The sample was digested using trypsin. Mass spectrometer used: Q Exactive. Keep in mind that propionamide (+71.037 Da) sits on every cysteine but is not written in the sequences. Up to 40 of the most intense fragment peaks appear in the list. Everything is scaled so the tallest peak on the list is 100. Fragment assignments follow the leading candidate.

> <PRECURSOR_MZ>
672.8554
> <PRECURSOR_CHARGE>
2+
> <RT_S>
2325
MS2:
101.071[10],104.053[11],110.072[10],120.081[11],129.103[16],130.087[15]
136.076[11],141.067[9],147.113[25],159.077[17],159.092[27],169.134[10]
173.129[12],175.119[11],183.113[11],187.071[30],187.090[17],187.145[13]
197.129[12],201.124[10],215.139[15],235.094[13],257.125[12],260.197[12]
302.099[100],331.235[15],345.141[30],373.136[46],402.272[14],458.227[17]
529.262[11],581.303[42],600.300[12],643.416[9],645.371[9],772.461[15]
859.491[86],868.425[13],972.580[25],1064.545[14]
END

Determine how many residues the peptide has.
13 residues.

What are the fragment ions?
y1 +K at 147.11; y2 +L at 260.20; y3 +A at 331.24; y4 +A at 402.27; y6 +QL at 643.42; y7 +E at 772.46; y8 +S at 859.49; y9 +I at 972.58; b2 +AD at 187.07; b3 +D at 302.10; b4 +A at 373.14; y1-H2O at 129.10; y1-NH3 at 130.09; a2 at 159.08; a4 at 345.14; internal IS-CO at 173.13; internal IS-H2O at 183.11; internal IS at 201.12; internal ISEQ at 458.23; immonium Q at 101.07

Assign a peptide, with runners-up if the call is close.
ADDAISEQLAALK - high, 99%

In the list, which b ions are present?
b2, b3 and b4.

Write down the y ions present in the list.
y1, y2, y3, y4, y6, y7, y8 and y9.

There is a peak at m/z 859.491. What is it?
mz=859.491; ion=y8; description=the last 8 residues (SEQLAALK), charge 1+